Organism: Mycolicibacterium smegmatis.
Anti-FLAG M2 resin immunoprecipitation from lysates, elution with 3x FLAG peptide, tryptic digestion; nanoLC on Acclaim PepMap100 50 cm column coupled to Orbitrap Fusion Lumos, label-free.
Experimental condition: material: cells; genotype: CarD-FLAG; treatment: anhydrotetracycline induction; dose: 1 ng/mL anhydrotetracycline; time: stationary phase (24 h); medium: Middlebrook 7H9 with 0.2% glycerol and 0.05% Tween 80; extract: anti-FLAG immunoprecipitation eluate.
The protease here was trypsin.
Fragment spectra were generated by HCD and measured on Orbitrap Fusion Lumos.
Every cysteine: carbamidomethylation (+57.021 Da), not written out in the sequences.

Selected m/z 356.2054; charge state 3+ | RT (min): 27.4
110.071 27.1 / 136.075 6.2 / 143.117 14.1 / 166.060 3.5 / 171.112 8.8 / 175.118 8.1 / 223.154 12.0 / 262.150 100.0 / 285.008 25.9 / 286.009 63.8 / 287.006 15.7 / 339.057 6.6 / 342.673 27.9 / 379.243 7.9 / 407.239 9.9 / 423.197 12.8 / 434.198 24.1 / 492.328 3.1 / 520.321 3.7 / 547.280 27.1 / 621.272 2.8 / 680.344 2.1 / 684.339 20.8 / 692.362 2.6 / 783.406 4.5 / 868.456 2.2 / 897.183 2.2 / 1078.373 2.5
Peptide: LGLVHIGDSR
ID confidence: almost certain
Mods: none
Elemental formula: C46H79N15O14
Monoisotopic mass: 1065.5931 Da
Intensity explained: 65%
Measured neutral mass: 1065.594 Da
Fragment ions: 262.150 -> y2 | 342.673 -> y6++ | 110.071 -> immonium H | 547.280 -> y5 | 434.198 -> y4 | 684.339 -> y6 | 143.117 -> a2 | 423.197 -> internal HIGD | 407.239 -> internal GLVH | 171.112 -> b2 | 175.118 -> y1 | 783.406 -> y7 | 520.321 -> b5 | 492.328 -> a5